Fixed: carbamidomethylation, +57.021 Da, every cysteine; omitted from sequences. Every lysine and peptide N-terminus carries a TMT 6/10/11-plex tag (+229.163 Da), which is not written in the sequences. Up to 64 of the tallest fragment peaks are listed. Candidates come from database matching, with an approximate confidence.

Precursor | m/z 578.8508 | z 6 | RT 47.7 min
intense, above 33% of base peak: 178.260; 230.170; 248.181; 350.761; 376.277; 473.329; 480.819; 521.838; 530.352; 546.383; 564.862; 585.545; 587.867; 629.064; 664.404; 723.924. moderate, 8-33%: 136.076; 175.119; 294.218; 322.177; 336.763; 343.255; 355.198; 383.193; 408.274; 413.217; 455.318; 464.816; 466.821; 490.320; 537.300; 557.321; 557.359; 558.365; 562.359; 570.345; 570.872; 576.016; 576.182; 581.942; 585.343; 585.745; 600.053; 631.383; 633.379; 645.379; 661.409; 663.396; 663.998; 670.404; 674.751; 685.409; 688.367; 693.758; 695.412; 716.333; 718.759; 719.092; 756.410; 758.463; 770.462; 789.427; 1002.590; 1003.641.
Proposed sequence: KIPYVDSQGHSIKPDKPN[+0.9840]GIK (near certain, 99%)
Monoisotopic mass: 3467.0526 Da; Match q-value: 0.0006; From protein: UDP-N-acetylhexosamine pyrophosphorylase (Uap1, A0A9J7G2E2); Location: 402-422; Precursor neutral mass: 3467.061 Da; Residues whose order the peaks leave open: P3-Y4, P14-D15, G19-I20
Fragment ions: whole tag (230.170) | b6^2+ (587.867) | y3 (546.383) | y11^3+ (629.064) | b5-17^2+ (521.838) | b5^2+ (530.352) | y1 (376.277) | b4^2+ (480.819) | y8^2+ (664.404) | b9^2+ (723.924) | b2^2+ (350.761) | y13^3+ (693.758) | int KPD (570.345) | y6^2+ (558.365) | b7^2+ (631.383) | p-17^6+ (576.016) | b8^2+ (695.412) | y4 (661.409) | y10^3+ (600.053) | y12^3+ (674.751) | y9^3+ (562.359) | b1^2+ (294.218) | y5 (758.463) | immonium Y (136.076) | p-17^6+ M+1 (576.182) | int PN[+0.9840]GI (383.193) | int KP (455.318)

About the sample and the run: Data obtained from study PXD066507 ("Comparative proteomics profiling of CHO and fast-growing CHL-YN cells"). The sample originates from Cricetulus griseus. Sample conditions: tmt channels: CHO-K1-IgG cells, CHL-YN-IgG cells, lung tissue (triplicates); fraction: 24. Proteins were subjected to digestion with trypsin. Precursors were fragmented using HCD; instrument: Orbitrap Fusion Lumos.